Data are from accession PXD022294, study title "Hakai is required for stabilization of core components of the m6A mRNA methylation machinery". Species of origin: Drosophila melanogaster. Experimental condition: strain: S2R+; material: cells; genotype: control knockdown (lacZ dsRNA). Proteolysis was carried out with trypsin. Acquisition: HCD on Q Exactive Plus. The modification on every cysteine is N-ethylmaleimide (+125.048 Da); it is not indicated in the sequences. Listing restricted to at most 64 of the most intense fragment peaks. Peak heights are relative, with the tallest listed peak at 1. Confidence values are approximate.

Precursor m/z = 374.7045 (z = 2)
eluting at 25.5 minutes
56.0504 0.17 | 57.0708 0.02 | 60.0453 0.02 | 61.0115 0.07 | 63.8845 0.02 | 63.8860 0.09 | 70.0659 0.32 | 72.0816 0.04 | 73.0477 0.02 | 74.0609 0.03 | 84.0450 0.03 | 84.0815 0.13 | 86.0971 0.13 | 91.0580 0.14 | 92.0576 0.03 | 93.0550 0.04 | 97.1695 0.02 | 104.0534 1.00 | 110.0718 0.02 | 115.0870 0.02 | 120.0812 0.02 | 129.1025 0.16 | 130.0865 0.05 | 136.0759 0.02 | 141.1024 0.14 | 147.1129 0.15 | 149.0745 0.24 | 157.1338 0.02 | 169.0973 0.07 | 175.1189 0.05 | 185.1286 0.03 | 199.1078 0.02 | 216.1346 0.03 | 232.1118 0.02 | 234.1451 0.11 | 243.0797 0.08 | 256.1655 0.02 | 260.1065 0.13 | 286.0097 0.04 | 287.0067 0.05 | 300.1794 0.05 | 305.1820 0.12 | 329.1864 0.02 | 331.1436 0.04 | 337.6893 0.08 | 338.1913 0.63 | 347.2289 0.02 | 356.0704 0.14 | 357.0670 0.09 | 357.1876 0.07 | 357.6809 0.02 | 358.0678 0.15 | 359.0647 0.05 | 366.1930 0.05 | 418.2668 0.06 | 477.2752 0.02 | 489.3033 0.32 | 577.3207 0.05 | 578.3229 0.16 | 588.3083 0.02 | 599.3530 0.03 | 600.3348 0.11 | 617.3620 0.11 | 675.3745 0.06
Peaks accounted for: y(1) at 147.1129, y(2) at 234.1451, y(3) at 305.1820, y(4) at 418.2668, y(5) at 489.3033, y(6) at 617.3620, b(2) at 260.1065, b(3) at 331.1436, y(1)-H2O at 129.1025, y(1)-NH3 at 130.0865, y(2)-H2O at 216.1346, y(6)-H2O at 599.3530, y(6)-NH3 at 600.3348, y(6)-H2O^2 at 300.1794, b(2)-NH3 at 243.0797, a(2) at 232.1118, prec-NH3^2 at 366.1930, internal AI-CO at 157.1338, internal AI at 185.1286, internal AIA at 256.1655, imm S at 60.0453, imm Q-NH3 at 84.0450, imm K-NH3 at 84.0815, imm L/I at 86.0971, imm M at 104.0534
Interpretation: MQAIASK, probability 99%
Molecular formula: C31H57N9O10S | Calculated monoisotopic mass: 747.3949 Da | Error: -0.6 ppm | Explained intensity: 48% | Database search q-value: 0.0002 | From protein: Eukaryotic translation initiation factor 4G1, isoform B (eIF4G1, A8DZ29) | Position in protein: 1220-1226 | Observed mass: 747.394 Da